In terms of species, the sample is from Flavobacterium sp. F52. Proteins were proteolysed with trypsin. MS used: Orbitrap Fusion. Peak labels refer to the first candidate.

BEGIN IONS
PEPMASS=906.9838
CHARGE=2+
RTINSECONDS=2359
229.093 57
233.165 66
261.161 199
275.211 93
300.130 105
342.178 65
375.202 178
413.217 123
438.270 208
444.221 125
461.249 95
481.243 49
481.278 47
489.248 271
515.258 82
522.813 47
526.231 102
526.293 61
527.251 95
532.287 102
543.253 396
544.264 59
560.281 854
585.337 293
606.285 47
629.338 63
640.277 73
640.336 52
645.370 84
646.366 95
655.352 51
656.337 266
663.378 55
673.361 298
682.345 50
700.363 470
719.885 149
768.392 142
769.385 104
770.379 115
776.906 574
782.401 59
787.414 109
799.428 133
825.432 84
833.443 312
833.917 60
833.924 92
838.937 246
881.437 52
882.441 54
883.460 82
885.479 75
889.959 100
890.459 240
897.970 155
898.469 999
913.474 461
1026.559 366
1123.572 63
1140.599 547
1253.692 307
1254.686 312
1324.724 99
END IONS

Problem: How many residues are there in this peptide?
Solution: Number of residues: 15.

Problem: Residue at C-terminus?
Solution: Lysine (K).

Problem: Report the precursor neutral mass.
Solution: First m/z − 1.00728, then × 2: 1811.953 Da.

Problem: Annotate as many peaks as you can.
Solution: 275.211 (y2 +KK), 438.270 (y3 +Y), 585.337 (y4 +F), 700.363 (y5 +D), 799.428 (y6 +V), 913.474 (y7 +N), 1026.559 (y8 +L), 1140.599 (y9 +N), 1253.692 (y10 +L), 1324.724 (y11 +A), 719.885 (y12²⁺ +N), 776.906 (y13²⁺ +N), 833.443 (y14²⁺ +L), 261.161 (b2 +FL), 375.202 (b3 +N), 489.248 (b4 +N), 560.281 (b5 +A), 673.361 (b6 +L), 787.414 (b7 +N), 833.924 (b14²⁺), 682.345 (y5-H2O), 782.401 (y6-NH3), 1123.572 (y9-NH3), 768.392 (y13-NH3²⁺), 543.253 (b5-NH3), 655.352 (b6-H2O), 656.337 (b6-NH3), 770.379 (b7-NH3), 883.460 (b8-NH3), 233.165 (a2), 461.249 (a4), 532.287 (a5), 645.370 (a6), 897.970 (p-H2O²⁺), 898.469 (p-NH3²⁺), 229.093 (NN internal), 300.130 (NNA internal), 342.178 (LNN internal), 1254.686 (y10 13C)

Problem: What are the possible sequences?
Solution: FLNNALNLNVDFYKK
Estimated confidence: 99%

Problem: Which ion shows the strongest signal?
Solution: m/z 898.469 is identified as p-NH3²⁺, representing the whole peptide after loss of ammonia.

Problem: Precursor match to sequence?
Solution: Using the theoretical m/z of 906.9858, one obtains an error of -2.2 ppm.

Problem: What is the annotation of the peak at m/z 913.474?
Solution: Ion y7 is the peak at m/z 913.474: the last 7 residues (NVDFYKK), charge 1+.